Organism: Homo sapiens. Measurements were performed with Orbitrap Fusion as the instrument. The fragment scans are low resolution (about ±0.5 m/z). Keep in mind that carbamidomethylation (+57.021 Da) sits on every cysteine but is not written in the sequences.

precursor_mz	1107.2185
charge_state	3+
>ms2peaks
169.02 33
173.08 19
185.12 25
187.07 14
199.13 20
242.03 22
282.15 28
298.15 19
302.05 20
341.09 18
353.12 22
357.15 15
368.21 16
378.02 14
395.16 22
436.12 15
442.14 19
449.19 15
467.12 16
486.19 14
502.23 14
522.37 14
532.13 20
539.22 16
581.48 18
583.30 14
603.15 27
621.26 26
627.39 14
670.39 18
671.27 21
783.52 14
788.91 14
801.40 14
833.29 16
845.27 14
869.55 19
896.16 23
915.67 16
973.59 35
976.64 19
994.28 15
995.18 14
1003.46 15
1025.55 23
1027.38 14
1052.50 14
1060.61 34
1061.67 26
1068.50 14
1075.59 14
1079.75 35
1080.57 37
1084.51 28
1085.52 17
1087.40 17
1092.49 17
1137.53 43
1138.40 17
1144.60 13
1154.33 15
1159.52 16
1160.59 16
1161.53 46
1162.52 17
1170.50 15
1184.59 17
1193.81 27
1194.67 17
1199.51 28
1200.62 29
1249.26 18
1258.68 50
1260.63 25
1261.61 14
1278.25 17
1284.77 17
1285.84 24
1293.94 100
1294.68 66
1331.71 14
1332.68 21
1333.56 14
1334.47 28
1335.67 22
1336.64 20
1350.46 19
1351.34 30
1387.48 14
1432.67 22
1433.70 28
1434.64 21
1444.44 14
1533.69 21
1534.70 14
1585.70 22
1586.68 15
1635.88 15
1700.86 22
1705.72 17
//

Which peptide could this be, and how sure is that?
TAFDDAIAELDTLNEDSYK(+8)DSTLIMQLLR(+10)
Est. probability: 0.99

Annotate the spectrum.
mz,ion
185.12,y(1)
298.15,y(2)
539.22,y(4)
670.39,y(5)
783.52,y(6)
1084.51,y(9)
1199.51,y(10)
1585.70,y(13)
1700.86,y(14)
915.67,y(15) 2+
1079.75,y(18) 2+
1137.53,y(19) 2+
1193.81,y(20) 2+
1293.94,y(22) 2+
1350.46,y(23) 2+
173.08,b(2)
621.26,b(6)
1060.61,b(19) 2+
1161.53,b(21) 2+
302.05,b(3)-H2O
532.13,b(5)-H2O
603.15,b(6)-H2O
801.40,b(15)-H2O 2+
1085.52,y(9) 13C
1586.68,y(13) 13C

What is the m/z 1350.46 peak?
The signal at m/z 1350.46 is annotated y(23) 2+: the last 23 residues (IAELDTLNEDSYKDSTLIMQLLR), charge 2+.

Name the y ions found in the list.
y1, y2, y4, y5, y6, y9, y10, y13, y14, y15, y18, y19, y20, y22 and y23.